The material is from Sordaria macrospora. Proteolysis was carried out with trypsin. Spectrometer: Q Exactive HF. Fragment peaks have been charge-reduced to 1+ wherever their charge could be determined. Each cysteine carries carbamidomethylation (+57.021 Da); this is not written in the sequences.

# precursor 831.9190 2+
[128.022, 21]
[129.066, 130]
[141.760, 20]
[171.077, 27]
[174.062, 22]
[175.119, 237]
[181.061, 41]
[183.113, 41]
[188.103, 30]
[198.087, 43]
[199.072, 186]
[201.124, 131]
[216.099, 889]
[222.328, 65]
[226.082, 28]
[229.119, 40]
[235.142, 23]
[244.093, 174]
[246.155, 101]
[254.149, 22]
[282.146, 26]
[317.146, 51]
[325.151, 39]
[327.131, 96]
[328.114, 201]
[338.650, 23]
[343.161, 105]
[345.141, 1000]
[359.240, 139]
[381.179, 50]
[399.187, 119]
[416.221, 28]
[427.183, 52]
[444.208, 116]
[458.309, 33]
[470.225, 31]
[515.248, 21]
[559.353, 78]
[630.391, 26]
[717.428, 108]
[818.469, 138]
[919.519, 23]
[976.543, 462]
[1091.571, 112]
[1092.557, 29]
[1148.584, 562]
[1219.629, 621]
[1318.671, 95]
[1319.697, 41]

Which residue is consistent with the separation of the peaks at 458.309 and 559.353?
gap=101.044; residue=threonine (T); residue mass=101.048

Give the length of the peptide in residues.
A total of 17 residues.

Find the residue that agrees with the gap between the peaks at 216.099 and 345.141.
gap=129.042; residue=glutamate (E); residue mass=129.043

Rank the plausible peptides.
1. TNEVAGDGTTSATVLAR - 99%

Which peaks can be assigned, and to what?
129.066  int(AG)
175.119  y1
183.113  int(TV-H2O)
188.103  a2
198.087  b2-H2O
199.072  b2-NH3
201.124  int(TV)
216.099  b2
226.082  int(NE-H2O)
229.119  int(EV)
244.093  int(NE)
246.155  y2
317.146  a3
325.151  int(NEV-H2O)
327.131  b3-H2O
328.114  b3-NH3
343.161  int(NEV)
345.141  b3
359.240  y3
427.183  b4-NH3
444.208  b4
458.309  y4
515.248  b5
559.353  y5
630.391  y6
717.428  y7
818.469  y8
919.519  y9
976.543  y10
1091.571  y11
1148.584  y12
1219.629  y13

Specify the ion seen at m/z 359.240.
The annotation at m/z 359.240 is y3, which stands for the last 3 residues (LAR), charge 1+.

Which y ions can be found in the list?
y1, y2, y3, y4, y5, y6, y7, y8, y9, y10, y11, y12 and y13.

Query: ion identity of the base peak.
The ion b3 gives the peak at m/z 345.141; it corresponds to the first 3 residues (TNE), charge 1+.